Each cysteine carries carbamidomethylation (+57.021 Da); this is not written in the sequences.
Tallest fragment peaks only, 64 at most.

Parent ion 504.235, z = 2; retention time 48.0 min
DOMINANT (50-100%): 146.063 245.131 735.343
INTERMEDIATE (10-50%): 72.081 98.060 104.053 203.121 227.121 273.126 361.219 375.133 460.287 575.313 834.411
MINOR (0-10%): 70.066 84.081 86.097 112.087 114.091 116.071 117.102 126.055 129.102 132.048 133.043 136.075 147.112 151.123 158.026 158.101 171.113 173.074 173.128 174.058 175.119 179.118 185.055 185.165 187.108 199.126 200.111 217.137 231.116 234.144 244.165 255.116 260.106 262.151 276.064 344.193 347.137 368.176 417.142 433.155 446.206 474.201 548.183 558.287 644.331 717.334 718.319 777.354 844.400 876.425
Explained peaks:
y1 +R	175.119
y2 +S	262.151
y3 +V	361.219
y4 +V	460.287
y5 +D	575.313
y6 +C	735.343
y6 2+	368.176
y7 +V	834.411
b1 +(+26.02)-M(+15.99)	174.058
b2 +V	273.126
b3 +C	433.155
b4 +D	548.183
y3-NH3	344.193
y5-NH3	558.287
y6-H2O	717.334
y6-NH3	718.319
b2-H2O	255.116
a1	146.063
a2	245.131
internal-VS	187.108
internal-VC	260.106
internal-CD	276.064
internal-VCD	375.133
internal-VCDV	474.201
Imm-V	72.081
Imm-M	104.053
Imm-R-NH3	112.087
Imm-C(cam)	133.043
Peptide candidates:
1) (+26.02)-M(+15.99)VCDVVSR 90%
Modified residues: an acetaldehyde adduct on the N-terminus and oxidation on M1 | Calculated monoisotopic mass: 1006.4576 Da | Explained intensity: 81% | Bonds covered: 7 of 7 | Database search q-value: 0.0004 | From protein: Guanine nucleotide-binding protein G(o) subunit alpha (Gnao1, P18872) | Protein positions: 106-113 | Measured neutral mass: 1006.455 Da

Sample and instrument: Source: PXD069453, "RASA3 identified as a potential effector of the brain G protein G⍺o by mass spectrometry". Material from Mus musculus was analysed. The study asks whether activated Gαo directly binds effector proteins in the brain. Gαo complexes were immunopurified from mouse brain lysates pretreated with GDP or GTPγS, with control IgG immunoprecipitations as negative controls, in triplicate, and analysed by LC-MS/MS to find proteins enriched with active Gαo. The sample: material: whole brain lysate immunoprecipitate; treatment: anti-Gαo IP, GTPγS; dose: 100 µM nucleotide; extract: gel plug in-gel tryptic digest. The protease here was trypsin. The mass spectrometer used for acquisition was Q Exactive Plus.